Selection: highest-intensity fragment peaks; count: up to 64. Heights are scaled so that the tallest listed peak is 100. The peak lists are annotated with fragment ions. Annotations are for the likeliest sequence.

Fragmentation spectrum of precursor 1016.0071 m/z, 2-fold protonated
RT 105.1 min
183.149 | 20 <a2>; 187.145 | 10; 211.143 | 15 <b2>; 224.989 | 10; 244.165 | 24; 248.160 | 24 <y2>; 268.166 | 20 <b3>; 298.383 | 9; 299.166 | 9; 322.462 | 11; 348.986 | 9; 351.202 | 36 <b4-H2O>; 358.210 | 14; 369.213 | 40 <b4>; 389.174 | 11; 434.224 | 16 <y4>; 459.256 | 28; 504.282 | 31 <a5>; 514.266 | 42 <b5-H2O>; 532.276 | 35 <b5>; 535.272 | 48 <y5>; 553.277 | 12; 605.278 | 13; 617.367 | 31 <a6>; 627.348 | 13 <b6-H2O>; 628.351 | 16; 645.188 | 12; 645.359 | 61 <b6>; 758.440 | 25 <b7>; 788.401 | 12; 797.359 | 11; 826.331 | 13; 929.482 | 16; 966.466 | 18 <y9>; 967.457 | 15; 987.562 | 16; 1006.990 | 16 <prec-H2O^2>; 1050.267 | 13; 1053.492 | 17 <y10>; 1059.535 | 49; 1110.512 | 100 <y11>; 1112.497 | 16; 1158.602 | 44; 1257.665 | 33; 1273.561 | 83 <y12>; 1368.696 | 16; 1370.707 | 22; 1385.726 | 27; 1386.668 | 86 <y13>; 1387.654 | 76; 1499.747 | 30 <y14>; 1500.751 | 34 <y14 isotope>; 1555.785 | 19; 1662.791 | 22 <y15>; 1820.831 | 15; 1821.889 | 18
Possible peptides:
#1 PLGTYILYGSSNMVTGETK [very strong]
PTMs: none; Elemental formula: C90H143N21O30S; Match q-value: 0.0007; Precursor neutral mass: 2030.000 Da

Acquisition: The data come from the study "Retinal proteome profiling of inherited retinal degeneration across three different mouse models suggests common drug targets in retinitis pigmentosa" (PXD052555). Material from Mus musculus was analysed. Sample details: material: retina; genotype: Pde6b rd10 homozygous; health: retinitis pigmentosa model; time: postnatal day 38; setting: dark rearing to postnatal day 28, then cyclic light rearing for 9 days; sex: male. enzyme=trypsin. These are HCD spectra acquired on Q Exactive.